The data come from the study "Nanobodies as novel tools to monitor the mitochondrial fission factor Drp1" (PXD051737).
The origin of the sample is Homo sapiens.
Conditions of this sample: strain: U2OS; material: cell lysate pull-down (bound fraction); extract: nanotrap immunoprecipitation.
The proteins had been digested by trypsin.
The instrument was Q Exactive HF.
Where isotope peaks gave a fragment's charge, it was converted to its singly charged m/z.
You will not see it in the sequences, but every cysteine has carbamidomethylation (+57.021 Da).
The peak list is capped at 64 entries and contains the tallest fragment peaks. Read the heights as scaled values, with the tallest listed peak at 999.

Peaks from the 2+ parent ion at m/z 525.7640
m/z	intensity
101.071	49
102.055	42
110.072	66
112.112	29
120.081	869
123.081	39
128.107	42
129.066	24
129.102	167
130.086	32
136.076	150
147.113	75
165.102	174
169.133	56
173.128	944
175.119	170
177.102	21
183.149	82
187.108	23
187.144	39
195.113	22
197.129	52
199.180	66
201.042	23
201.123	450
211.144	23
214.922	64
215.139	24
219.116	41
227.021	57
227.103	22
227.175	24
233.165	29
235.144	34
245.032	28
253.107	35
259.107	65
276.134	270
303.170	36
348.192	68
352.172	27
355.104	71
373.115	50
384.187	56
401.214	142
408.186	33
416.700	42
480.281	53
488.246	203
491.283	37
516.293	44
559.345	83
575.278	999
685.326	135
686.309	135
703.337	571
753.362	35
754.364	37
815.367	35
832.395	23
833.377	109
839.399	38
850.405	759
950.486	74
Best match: SIFQSSPER 50% / SLFQSSPER 50%
The I/L forms fit the peaks equally well.
Observed mass: 1049.513 Da
Fragment matches for the leading candidate:
* 101.071 = Q immonium
* 102.055 = E immonium
* 120.081 = F immonium
* 173.128 = a2
* 175.119 = y1
* 201.123 = b2
* 227.103 = int PE
* 276.134 = int FQ
* 348.192 = b3
* 352.172 = y6^2+
* 384.187 = y3-NH3
* 401.214 = y3
* 416.700 = y7-H2O^2+
* 488.246 = y4
* 575.278 = y5
* 685.326 = y6-H2O
* 686.309 = y6-NH3
* 703.337 = y6
* 832.395 = y7-H2O
* 833.377 = y7-NH3
* 850.405 = y7